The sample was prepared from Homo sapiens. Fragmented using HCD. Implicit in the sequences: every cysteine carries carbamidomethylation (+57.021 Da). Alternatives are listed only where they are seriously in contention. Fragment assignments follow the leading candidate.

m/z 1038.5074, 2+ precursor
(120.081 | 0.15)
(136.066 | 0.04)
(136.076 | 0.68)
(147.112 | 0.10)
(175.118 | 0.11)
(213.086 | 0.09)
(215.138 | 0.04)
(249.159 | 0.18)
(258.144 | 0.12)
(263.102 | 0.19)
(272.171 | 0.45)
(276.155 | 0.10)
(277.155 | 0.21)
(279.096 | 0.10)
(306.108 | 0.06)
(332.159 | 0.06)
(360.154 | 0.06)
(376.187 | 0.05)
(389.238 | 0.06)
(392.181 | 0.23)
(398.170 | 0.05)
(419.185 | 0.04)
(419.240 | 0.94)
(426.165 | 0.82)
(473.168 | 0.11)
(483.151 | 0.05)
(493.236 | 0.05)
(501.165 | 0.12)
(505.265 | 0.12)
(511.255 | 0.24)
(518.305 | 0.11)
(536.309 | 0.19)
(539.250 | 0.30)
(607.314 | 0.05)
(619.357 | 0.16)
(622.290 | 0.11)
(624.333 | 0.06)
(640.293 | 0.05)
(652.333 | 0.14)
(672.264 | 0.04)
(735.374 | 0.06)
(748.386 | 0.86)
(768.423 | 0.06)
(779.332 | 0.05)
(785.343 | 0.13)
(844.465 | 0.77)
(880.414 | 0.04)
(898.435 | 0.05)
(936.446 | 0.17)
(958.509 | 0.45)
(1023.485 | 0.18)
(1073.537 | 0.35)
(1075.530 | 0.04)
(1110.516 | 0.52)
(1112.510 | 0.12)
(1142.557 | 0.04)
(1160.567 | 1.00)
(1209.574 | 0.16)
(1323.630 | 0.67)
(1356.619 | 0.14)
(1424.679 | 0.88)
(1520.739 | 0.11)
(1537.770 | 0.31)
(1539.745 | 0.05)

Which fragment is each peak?
ion	m/z
y1 +R	175.118
y2 +P	272.171
y3 +F	419.240
y4 +V	518.305
y5 +T	619.357
y7 +PQ	844.465
y8 +N	958.509
y9 +D	1073.537
y10 +S	1160.567
y11 +Y	1323.630
y12 +T	1424.679
y13 +L	1537.770
b2 +FD	263.102
b3 +Y	426.165
b4 +L	539.250
b5 +L	652.333
y10-18	1142.557
y13-17	1520.739
b6-18	735.374
b7-18	898.435
a3	398.170
a4	511.255
internal LT	215.138
internal YL-28	249.159
internal YL	277.155
internal DY	279.096
internal DYL	392.181
internal DYLL	505.265
imm(F)	120.081
imm(Y)	136.076

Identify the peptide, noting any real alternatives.
FDYLLTYSDNPQTVFPR, probability 99%

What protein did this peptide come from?
StAR-related lipid transfer protein 7, mitochondrial (STARD7, Q9NQZ5), residues 284 to 300.